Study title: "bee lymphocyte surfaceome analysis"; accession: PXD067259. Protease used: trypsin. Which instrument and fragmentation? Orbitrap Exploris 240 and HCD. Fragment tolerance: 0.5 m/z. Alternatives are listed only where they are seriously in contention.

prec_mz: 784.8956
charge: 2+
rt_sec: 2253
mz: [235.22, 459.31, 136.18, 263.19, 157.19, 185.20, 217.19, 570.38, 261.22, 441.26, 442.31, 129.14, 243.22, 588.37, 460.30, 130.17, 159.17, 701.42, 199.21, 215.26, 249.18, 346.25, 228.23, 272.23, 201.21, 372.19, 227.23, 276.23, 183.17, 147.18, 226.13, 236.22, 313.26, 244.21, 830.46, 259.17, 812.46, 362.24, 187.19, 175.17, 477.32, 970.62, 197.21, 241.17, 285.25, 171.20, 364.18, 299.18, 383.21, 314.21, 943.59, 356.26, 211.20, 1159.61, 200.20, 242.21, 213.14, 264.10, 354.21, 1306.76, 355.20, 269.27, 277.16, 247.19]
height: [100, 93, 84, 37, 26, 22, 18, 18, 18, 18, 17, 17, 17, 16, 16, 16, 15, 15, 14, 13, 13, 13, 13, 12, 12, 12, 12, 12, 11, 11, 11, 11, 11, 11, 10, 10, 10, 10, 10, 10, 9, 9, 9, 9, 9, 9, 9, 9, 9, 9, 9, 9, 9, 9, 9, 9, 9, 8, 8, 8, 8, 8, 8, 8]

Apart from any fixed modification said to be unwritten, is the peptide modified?
None.

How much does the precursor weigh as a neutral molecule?
Multiplying (m/z − 1.00728) by 2 gives a neutral mass of 1567.777 Da.

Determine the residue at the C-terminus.
K, that is, lysine.

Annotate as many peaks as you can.
147.18 = y1; 261.22 = y2; 362.24 = y3; 459.31 = y4; 588.37 = y5; 701.42 = y6; 830.46 = y7; 943.59 = y8; 1159.61 = y10; 1306.76 = y11; 263.19 = b2; 129.14 = y1-H2O; 243.22 = y2-H2O; 441.26 = y4-H2O; 570.38 = y5-H2O; 812.46 = y7-H2O; 235.22 = a2; 460.30 = y4 isotope

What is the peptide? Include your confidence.
YVFSELEIEPTNK 99%